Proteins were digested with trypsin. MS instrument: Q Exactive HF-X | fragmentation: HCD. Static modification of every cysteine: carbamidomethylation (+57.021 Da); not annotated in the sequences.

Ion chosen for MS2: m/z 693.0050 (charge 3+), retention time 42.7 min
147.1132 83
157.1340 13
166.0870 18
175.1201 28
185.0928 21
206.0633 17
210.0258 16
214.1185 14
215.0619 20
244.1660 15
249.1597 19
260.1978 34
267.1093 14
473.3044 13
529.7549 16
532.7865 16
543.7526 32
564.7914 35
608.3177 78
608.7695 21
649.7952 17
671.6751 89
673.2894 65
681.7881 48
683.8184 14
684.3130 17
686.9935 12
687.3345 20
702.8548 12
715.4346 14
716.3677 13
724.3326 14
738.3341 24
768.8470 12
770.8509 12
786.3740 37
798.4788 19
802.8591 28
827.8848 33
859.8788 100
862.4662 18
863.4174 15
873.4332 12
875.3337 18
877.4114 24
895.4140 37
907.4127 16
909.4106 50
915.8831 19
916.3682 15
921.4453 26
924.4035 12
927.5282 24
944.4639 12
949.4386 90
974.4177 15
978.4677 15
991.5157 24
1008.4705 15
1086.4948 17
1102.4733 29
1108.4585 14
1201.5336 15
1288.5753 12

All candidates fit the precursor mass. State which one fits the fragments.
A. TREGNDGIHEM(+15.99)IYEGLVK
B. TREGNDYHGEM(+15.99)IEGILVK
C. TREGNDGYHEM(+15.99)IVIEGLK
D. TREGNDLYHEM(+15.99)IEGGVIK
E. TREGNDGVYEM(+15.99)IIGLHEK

It's D: TREGNDLYHEM(+15.99)IEGGVIK. The matched b and y ions number 4 for A, 4 for B, 5 for C, 18 for D and 3 for E.

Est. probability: 0.99
What each peak is: 147.1132 is y1+, 260.1978 is y2+, 473.3044 is y5+, 715.4346 is y7+, 862.4662 is y8+, 991.5157 is y9+, 564.7914 is y10++, 702.8548 is y12++, 673.2894 is b6+, 786.3740 is b7+, 949.4386 is b8+, 1086.4948 is b9+, 543.7526 is b9++, 681.7881 is b11++, 738.3341 is b12++, 802.8591 is b13++, 859.8788 is b15++, 909.4106 is b16++, 921.4453 is a8+, 671.6751 is precursor-CH4SO+++, 686.9935 is precursor-H2O+++, 687.3345 is precursor-NH3+++, 214.1185 is int(GGV), 267.1093 is int(HE)